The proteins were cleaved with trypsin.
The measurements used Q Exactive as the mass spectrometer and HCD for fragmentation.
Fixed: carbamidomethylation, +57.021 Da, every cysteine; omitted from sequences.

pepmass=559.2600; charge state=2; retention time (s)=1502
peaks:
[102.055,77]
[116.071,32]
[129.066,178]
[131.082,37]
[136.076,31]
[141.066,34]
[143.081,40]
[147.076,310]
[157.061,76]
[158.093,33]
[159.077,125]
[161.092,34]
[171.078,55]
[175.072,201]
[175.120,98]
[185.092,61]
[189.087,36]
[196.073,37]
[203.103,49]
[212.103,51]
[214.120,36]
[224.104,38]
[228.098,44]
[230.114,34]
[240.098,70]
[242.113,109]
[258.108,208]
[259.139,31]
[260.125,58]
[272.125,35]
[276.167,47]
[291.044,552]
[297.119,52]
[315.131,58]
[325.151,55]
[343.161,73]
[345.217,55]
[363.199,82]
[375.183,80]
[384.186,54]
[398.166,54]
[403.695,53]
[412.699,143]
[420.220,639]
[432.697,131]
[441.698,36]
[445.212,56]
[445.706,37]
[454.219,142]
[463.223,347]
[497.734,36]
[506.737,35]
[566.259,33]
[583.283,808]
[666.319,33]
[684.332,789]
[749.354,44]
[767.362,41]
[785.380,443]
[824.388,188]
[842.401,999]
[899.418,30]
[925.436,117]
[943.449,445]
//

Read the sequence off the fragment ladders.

The uncharged mass of the precursor at m/z 559.2600 (2+) is 1116.505 Da.

y ladder, starting at 19.018 for water plus a proton, read from the C-terminus:
y1 175.120: +156.102 = R
y2 276.167: +101.047 = T
y3 363.199: +87.032 = S
y4 420.220: +57.021 = G
y5 583.283: +163.063 = Y
y6 684.332: +101.049 = T
y7 785.380: +101.048 = T
y8 842.401: +57.021 = G
y9 943.449: +101.048 = T
Last y ion to whole peptide (MH+): 174.06 = perhaps S + S

Putting the steps together: (174.06 Da)TGTTYGSTR. This is not a full sequence.

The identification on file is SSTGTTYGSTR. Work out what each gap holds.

SS accounts for the 174.06 gap (calc. 174.064).
Calculated mass 1116.505 Da; observed 1116.505 Da.

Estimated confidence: near certain, 99%
What each peak is: 131.082 -> internal TG-CO, 136.076 -> Imm-Y, 141.066 -> internal TG-H2O, 147.076 -> a2, 157.061 -> b2-H2O, 158.093 -> y1-NH3, 159.077 -> internal TG, 161.092 -> internal ST-CO, 171.078 -> internal ST-H2O, 175.072 -> b2, 175.120 -> y1, 185.092 -> internal TT-H2O, 189.087 -> internal ST, 203.103 -> internal TT, 242.113 -> internal TGT-H2O, 258.108 -> b3-H2O, 259.139 -> y2-NH3, 260.125 -> internal TGT, 276.167 -> y2, 315.131 -> b4-H2O, 363.199 -> y3, 384.186 -> y7-H2O^2+, 412.699 -> y8-H2O^2+, 420.220 -> y4, 463.223 -> y9-H2O^2+, 506.737 -> y10-H2O^2+, 566.259 -> y5-NH3, 583.283 -> y5, 666.319 -> y6-H2O, 684.332 -> y6, 767.362 -> y7-H2O, 785.380 -> y7, 824.388 -> y8-H2O, 842.401 -> y8, 925.436 -> y9-H2O, 943.449 -> y9